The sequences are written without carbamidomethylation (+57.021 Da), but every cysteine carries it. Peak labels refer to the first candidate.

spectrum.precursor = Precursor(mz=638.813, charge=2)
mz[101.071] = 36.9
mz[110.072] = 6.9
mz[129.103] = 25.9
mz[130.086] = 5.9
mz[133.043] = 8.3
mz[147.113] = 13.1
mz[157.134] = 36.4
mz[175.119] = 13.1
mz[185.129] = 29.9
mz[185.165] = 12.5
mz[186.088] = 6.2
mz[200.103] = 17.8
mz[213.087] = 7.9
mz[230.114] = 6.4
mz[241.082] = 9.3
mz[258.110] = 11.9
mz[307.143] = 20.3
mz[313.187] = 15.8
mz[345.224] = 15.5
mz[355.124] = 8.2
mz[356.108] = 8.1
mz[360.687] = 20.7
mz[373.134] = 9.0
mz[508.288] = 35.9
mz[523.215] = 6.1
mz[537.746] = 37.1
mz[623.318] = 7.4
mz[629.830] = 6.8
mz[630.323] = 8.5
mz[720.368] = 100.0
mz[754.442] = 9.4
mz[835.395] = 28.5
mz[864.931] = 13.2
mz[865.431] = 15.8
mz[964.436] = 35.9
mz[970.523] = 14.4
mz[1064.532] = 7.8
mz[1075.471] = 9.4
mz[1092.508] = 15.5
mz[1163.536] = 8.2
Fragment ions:
m/z 720.368: y6+
m/z 537.746: y9-H2O++
m/z 101.071: immonium Q
m/z 157.134: a2+
m/z 964.436: y8+
m/z 508.288: y4+
m/z 185.129: b2+
m/z 835.395: y7+
m/z 360.687: y6++
m/z 200.103: internal-AQ
m/z 313.187: b3+
m/z 345.224: y3+
m/z 175.119: y1+
m/z 258.110: internal-QE
m/z 1075.471: y9-NH3+
m/z 373.134: internal-QED
m/z 1163.536: y10+
m/z 355.124: internal-QED-H2O
m/z 213.087: internal-DP
m/z 623.318: y5+
m/z 230.114: internal-QE-CO
What it could be: {"LAQEDPDYGLR": "99%"}
Molecular formula: C55H85N15O20 | Cleavages seen: 9 of 10 | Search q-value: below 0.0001 | From protein: Catalase (Cat, P24270) | Protein positions: 253-263 | Species: Mus musculus | Precursor neutral mass: 1275.611 Da | Residues whose order the peaks leave open: G9-L10

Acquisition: Species: Mus musculus. Experimental condition: genotype: wild type; health: healthy. Enzymatic digestion was performed using trypsin. How were the spectra acquired? On Q Exactive HF-X, using HCD.